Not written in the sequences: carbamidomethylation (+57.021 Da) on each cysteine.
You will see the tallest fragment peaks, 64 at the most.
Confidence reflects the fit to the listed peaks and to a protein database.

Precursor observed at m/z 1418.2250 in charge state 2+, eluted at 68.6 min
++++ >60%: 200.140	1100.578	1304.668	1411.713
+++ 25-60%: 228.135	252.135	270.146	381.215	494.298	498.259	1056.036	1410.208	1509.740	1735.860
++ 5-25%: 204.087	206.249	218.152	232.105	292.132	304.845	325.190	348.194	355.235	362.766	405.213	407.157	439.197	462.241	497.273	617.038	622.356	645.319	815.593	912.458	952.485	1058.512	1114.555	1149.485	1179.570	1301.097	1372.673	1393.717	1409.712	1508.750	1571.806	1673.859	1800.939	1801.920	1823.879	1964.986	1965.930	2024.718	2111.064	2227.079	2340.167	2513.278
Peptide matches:
  NIPTALDFYQTSLRDPAFYQLYAK: secure
PTMs: none
Precursor error: +2.6 ppm
Matched intensity: 60%
Bonds covered: 12 of 23
Taxon: Galleria mellonella
Precursor neutral mass: 2834.435 Da
What each peak is: 218.152 (y2); 381.215 (y3); 494.298 (y4); 622.356 (y5); 1100.578 (y9); 1571.806 (y13); 1800.939 (y15); 2111.064 (y17); 1056.036 (y17^2+); 1304.668 (y22^2+); 228.135 (b2); 325.190 (b3); 497.273 (b5); 1735.860 (b15); 952.485 (b17^2+); 200.140 (a2); 1409.712 (precursor-NH3^2+); 252.135 (PTA-H2O internal); 270.146 (PTA internal); 292.132 (YQ internal); 348.194 (LYA internal); 405.213 (YQL internal); 439.197 (FYQ internal); 498.259 (PTALD internal); 1410.208 (precursor-NH3^2+ isotope)

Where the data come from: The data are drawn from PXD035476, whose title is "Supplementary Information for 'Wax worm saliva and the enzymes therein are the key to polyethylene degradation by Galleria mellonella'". The biological material was derived from Galleria mellonella. Sample conditions: material: saliva; time: larva; medium: beeswax. Digestion was done with trypsin. Data were collected on Q Exactive HF.